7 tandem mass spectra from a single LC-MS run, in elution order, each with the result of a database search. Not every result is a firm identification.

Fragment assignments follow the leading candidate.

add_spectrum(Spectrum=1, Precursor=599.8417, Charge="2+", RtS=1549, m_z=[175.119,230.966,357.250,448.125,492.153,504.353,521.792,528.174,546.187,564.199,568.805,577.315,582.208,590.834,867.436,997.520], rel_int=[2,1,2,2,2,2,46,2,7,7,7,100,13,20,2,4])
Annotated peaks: none made
Candidate: unidentified

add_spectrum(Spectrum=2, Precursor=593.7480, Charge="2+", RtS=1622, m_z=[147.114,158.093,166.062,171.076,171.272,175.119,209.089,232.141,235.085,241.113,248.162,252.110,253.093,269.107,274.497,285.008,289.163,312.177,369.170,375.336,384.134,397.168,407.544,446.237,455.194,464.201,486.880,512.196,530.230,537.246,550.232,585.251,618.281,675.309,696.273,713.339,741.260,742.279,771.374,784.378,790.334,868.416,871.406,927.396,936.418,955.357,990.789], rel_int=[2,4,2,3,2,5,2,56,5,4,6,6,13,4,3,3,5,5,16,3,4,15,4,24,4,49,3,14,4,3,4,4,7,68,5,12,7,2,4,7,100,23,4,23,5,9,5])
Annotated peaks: none made
Candidate: unassigned

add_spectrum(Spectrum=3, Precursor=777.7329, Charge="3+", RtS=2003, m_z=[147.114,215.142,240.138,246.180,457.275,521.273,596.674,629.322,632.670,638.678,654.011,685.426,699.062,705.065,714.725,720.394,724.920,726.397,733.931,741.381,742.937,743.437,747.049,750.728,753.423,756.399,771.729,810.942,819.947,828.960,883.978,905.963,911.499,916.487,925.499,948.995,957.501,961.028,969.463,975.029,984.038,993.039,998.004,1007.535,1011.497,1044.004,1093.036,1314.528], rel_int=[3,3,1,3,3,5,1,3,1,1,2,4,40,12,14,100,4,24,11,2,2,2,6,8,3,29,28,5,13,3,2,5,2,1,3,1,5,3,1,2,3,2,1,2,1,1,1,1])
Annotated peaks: none made
Candidate: unknown

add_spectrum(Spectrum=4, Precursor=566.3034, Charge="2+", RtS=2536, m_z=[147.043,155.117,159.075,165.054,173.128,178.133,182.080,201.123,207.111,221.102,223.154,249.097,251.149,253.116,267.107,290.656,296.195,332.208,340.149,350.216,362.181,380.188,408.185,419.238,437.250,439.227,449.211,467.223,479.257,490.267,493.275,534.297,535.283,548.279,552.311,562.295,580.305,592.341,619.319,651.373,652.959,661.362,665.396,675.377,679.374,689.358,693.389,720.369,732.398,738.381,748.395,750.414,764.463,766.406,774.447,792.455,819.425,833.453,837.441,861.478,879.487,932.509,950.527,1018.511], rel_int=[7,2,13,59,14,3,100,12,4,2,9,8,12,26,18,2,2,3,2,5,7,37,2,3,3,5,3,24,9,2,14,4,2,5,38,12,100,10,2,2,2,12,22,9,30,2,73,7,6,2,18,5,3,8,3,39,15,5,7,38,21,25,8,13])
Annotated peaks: none made
Candidate: no reliable match

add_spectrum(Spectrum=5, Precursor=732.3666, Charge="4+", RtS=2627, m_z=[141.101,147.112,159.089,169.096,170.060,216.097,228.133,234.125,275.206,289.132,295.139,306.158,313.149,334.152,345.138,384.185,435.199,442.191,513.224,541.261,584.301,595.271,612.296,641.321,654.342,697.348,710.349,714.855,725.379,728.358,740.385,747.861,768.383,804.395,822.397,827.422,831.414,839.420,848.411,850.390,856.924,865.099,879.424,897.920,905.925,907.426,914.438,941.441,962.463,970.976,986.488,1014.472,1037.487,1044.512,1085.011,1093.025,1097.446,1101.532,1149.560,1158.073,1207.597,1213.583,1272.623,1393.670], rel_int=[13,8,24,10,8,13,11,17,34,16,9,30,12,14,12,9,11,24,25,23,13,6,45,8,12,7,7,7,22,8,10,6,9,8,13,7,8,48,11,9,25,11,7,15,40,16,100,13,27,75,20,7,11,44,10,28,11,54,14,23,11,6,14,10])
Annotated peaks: none made
Candidate: none found

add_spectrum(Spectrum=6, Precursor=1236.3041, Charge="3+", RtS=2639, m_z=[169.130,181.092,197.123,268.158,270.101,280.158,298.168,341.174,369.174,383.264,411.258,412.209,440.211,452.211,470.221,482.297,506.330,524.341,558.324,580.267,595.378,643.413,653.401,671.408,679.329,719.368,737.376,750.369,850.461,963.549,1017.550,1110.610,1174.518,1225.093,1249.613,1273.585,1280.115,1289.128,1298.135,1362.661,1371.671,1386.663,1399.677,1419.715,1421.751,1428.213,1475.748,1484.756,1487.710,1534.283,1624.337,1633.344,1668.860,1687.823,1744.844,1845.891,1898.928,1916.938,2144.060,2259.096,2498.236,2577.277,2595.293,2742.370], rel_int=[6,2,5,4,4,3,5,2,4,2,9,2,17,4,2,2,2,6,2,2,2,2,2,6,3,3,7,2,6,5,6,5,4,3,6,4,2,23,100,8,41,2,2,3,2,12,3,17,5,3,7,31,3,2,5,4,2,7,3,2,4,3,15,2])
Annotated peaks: none made
Candidate: unknown

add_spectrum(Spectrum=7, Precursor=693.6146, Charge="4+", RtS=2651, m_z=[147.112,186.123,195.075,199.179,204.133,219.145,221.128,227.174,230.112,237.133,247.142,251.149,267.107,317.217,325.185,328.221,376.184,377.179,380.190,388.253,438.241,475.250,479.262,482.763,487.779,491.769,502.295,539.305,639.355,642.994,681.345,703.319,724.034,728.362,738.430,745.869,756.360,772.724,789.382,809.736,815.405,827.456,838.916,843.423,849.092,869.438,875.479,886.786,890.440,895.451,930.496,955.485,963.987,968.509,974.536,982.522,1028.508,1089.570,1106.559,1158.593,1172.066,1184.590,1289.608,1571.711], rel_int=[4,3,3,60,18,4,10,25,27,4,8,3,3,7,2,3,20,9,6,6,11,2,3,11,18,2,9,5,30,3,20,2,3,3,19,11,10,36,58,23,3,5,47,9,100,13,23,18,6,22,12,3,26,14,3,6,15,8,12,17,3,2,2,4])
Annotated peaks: 147.112 [y1 +K]; 204.133 [y2 +G]; 317.217 [y3 +L]; 388.253 [y4 +A]; 502.295 [y5 +N]; 639.355 [y6 +H]; 875.479 [y8 +HV]; 438.241 [y8++]; 487.779 [y9++ +V]; 1089.570 [y10 +D]; 681.345 [y13++ +GSQ]; 745.869 [y14++ +E]; 789.382 [y15++ +S]; 838.916 [y16++ +V]; 895.451 [y17++ +L]; 963.987 [y18++ +H]; 642.994 [y18+++]; 1028.508 [y19++ +E]; 1158.593 [y21++ +FL]; 772.724 [y21+++]; 815.405 [y22+++ +Q]; 849.092 [y23+++ +T]; 886.786 [y24+++ +L]; 227.174 [b2 +LL]; 328.221 [b3 +T]; 982.522 [b8]; 491.769 [b8++]; 186.123 [y2-H2O]; 479.262 [y9-NH3++]; 827.456 [b7-H2O]; 482.763 [b8-H2O++]; 539.305 [b9-H2O++]; 890.440 [b16-H2O++]; 199.179 [a2]; 230.112 [int(TQ)]; 237.133 [int(VH)]; 251.149 [int(HL)]; 267.107 [int(EH)]; 377.179 [int(TQF)]; 380.190 [int(LEH)]
Candidate: LLTQFLEHLVSEGSQDVHVHNALGK
P(correct): 99%
Formula: C123H195N35O38 | Calculated mass: 2770.4402 Da | Precursor mass error: -3.9 ppm | Backbone bonds with an ion: 20 of 24

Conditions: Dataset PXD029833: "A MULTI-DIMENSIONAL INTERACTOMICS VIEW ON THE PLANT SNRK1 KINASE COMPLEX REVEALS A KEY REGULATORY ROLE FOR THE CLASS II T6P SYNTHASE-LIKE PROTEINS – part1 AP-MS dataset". Sample from Arabidopsis thaliana. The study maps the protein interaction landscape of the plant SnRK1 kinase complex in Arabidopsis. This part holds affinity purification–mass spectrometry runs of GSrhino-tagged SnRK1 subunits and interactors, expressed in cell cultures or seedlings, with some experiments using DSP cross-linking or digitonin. Proteolytic enzyme: trypsin.